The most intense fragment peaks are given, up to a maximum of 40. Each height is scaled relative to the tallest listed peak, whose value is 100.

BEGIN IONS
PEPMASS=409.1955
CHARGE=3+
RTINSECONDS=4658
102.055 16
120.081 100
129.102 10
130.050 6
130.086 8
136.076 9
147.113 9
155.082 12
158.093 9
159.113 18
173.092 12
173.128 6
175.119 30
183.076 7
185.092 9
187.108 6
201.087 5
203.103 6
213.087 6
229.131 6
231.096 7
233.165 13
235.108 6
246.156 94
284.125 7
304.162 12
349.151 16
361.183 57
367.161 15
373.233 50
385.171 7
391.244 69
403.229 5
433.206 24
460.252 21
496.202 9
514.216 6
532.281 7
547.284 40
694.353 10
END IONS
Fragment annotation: 102.055: a1, 120.081: immonium F, 158.093: y1-NH3, 159.113: internal-SV-CO, 173.092: a2, 175.119: y1, 183.076: b2-H2O, 185.092: internal-TT-H2O, 187.108: internal-SV, 201.087: b2, 203.103: internal-TT, 213.087: internal-TE-H2O, 229.131: y2-NH3, 231.096: internal-TE, 235.108: internal-FS, 246.156: y2, 284.125: b3-H2O, 361.183: y3, 385.171: b4-H2O, 460.252: y4, 514.216: b5-H2O, 547.284: y5, 694.353: y6
Match: EATTEFSVDAR
Est. probability: 0.99
Modified residues: none
Molecular formula: C51H80N14O21
Calculated monoisotopic mass: 1224.5622 Da
Mass error: +2.0 ppm
Share of listed intensity explained: 63%
Backbone bonds with an ion: 7 of 10
Organism: Homo sapiens
Neutral mass: 1224.565 Da
Order not fixed by the main ion series: E1-A2, T3-E5

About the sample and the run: The sample was taken from Homo sapiens. Conditions of this sample: material: colorectal tissue, microdissected cells (FFPE); clinical group: cancer. Peptides were generated by digestion with trypsin. Fragmentation was carried out by HCD.